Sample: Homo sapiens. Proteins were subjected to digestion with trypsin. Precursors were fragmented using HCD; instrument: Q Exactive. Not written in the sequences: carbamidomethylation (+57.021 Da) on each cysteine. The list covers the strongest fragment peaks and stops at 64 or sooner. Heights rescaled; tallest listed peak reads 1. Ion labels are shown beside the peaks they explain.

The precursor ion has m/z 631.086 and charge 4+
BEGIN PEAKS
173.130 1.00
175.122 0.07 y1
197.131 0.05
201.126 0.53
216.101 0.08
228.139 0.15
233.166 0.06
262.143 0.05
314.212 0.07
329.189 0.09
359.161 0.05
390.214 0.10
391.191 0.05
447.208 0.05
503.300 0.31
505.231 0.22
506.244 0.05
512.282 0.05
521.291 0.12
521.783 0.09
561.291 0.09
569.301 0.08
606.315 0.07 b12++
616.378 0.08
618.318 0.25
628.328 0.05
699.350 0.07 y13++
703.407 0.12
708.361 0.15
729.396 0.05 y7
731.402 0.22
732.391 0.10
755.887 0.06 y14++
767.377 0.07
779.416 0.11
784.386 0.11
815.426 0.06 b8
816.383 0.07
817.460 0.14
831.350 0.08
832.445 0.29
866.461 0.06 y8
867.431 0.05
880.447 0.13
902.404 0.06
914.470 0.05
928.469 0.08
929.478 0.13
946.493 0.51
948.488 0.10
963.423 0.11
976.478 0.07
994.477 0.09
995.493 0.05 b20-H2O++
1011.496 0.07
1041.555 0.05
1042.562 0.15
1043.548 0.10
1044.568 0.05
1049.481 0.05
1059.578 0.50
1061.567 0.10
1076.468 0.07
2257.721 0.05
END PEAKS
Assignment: LPPHDPGTPVLSVVDMHTGGEPLR (strong)
Mods: none
Elemental formula: C111H177N31O34S
Backbone bonds with an ion: 7 of 23
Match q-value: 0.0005
Observed mass: 2520.315 Da
Residues whose order the peaks leave open: L1-T8, P9-V10, V13-M16, T18-L23
Probably co-isolated: KDDPLTNLNTAFDVAEK (3+), giving 359.161 b3, 561.291 y5, 569.301 b5, 708.361 y6, 784.386 b7, 880.447 y8